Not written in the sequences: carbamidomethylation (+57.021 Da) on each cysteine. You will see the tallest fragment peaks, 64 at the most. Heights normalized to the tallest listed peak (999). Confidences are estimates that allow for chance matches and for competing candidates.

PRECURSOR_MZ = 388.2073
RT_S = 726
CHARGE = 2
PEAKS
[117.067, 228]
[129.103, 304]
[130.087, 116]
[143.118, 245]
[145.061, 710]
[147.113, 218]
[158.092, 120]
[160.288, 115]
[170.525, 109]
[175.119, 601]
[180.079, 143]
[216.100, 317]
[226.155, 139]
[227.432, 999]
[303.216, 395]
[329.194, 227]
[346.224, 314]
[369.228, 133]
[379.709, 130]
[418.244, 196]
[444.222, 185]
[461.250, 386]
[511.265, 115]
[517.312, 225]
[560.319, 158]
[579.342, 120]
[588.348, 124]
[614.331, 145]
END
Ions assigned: 145.061 is b2, 175.119 is y1, 461.250 is y3, 216.100 is b3, 346.224 is y2, 117.067 is a2, 329.194 is y2-NH3, 444.222 is y3-NH3, 560.319 is y4, 614.331 is y5-NH3, 158.092 is y1-NH3
Best candidate: SGAVDK[Carbamyl]R - 0.85; or anything else - 0.15
Monoisotopic mass: 774.3984 Da
Mass error: +2.1 ppm
Explained intensity: 47%
Backbone bonds with an ion: 5 of 6
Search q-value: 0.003
Organism: Homo sapiens
Precursor neutral mass: 774.400 Da

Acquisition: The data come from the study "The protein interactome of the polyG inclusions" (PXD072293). The sample was sourced from Homo sapiens. Experimental condition: strain: HEK293T; material: cells; genotype: nuclear polyG-EGFP overexpression; treatment: transfection with polyG-EGFP plasmid; time: 48 hours post transfection; extract: purified sarcosyl-insoluble inclusion fraction. Enzymatic digestion was performed using trypsin. For these measurements the instrument was timsTOF Pro and fragmentation was done by HCD.